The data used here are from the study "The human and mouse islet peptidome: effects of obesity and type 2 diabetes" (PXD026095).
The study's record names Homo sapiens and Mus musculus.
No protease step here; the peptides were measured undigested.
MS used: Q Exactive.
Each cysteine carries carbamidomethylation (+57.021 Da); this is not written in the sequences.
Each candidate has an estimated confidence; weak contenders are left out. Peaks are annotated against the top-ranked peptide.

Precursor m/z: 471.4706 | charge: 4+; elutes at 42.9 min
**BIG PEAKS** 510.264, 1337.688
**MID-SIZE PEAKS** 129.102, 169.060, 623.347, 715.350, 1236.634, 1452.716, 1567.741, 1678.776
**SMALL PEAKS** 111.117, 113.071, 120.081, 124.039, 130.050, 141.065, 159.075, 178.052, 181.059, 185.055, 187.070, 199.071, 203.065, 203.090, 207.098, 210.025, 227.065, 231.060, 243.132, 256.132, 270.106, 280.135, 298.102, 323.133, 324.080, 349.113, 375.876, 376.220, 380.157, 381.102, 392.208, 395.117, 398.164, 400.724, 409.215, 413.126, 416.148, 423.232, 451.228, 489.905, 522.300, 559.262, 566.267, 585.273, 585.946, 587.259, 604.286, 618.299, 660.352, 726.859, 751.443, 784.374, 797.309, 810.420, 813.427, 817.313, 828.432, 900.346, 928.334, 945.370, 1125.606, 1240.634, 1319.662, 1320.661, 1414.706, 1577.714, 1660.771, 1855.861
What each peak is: 423.23: y3+, 510.26: y4+, 623.35: y5+, 751.44: y6+, 376.22: y6++, 1125.61: y9+, 375.88: y9+++, 1240.63: y10+, 1337.69: y11+, 1452.72: y12+, 726.86: y12++, 1567.74: y13+, 784.37: y13++, 566.27: y14+++, 585.27: y15+++, 187.07: b2+, 1320.66: y11-NH3+, 1678.78: y14-H2O+, 169.06: b2-H2O+, 298.10: b3-H2O+, 413.13: b4-H2O+, 159.08: a2+, 203.07: int. DD-CO, 231.06: int. DD, 587.26: int. PDRSM, 715.35: int. PDRSMK, 120.08: immonium F
Possible peptides:
1. EGEDDPDRSMKLSFRT [almost certain]
Modified residues: none; Error: +0.3 ppm; Cleavages seen: 11 of 15; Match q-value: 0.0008; Protein's organism: Mus musculus; Neutral mass: 1881.853 Da